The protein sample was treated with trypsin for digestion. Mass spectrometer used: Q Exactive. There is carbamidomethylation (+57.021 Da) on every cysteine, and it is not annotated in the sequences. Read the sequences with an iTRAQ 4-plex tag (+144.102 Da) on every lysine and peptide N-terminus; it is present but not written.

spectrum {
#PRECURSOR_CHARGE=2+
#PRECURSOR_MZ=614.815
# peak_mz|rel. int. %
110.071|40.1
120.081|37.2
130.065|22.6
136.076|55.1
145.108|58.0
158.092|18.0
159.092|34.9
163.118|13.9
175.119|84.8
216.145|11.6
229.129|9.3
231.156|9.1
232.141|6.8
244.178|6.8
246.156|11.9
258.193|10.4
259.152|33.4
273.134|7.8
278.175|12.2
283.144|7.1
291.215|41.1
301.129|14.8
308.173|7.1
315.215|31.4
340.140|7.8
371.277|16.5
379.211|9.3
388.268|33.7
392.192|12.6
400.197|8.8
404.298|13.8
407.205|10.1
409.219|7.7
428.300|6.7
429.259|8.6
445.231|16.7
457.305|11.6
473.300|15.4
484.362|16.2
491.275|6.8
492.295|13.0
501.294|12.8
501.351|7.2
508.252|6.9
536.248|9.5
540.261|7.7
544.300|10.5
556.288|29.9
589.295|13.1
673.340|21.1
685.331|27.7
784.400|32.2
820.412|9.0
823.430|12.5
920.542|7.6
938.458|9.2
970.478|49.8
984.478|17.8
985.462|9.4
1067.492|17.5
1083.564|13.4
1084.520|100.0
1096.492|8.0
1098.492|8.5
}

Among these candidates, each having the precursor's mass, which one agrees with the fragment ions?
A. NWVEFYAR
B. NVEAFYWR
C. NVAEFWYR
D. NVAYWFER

It's A: NWVEFYAR. Compare the matched b and y ions: 12 for A, 3 for B, 4 for C and 4 for D.

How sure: almost certain
Assigned peaks: 175.119 -> y1, 246.156 -> y2, 409.219 -> y3, 556.288 -> y4, 685.331 -> y5, 784.400 -> y6, 970.478 -> y7, 259.152 -> b1, 445.231 -> b2, 544.300 -> b3, 673.340 -> b4, 820.412 -> b5, 158.092 -> y1-NH3, 229.129 -> y2-NH3, 392.192 -> y3-NH3, 231.156 -> a1, 120.081 -> imm F, 136.076 -> imm Y, 159.092 -> imm W, 145.108 -> intact tag